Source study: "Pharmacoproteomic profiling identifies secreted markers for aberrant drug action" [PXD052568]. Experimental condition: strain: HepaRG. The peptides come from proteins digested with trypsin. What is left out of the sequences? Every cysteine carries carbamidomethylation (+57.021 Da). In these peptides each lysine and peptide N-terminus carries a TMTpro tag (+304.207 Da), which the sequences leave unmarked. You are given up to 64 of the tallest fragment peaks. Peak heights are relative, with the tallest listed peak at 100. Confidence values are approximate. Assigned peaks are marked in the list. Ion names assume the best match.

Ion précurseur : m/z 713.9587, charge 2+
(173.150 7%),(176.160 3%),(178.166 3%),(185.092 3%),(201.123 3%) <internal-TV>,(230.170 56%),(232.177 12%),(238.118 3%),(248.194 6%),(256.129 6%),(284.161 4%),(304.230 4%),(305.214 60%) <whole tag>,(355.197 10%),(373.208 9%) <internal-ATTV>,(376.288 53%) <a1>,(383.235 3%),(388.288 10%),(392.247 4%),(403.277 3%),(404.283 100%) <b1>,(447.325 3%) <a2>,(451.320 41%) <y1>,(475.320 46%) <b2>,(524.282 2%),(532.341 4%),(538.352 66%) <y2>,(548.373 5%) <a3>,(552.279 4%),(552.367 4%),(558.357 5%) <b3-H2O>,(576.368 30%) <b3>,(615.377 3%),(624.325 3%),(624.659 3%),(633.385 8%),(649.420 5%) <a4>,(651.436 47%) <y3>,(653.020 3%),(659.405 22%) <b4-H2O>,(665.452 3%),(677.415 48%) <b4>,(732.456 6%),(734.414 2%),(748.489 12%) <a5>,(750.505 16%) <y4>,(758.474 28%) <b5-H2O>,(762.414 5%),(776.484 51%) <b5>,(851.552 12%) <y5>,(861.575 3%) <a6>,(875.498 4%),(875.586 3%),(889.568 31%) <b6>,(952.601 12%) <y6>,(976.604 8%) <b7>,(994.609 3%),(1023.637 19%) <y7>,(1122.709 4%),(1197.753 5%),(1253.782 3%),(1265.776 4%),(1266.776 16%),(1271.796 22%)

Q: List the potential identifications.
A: VATTVISK (confidence 99%)

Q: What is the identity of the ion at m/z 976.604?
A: The peak at m/z 976.604 comes from b7, that is, the first 7 residues (VATTVIS), charge 1+.

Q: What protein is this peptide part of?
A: Plasma protease C1 inhibitor (SERPING1, P05155), residues 45 to 52.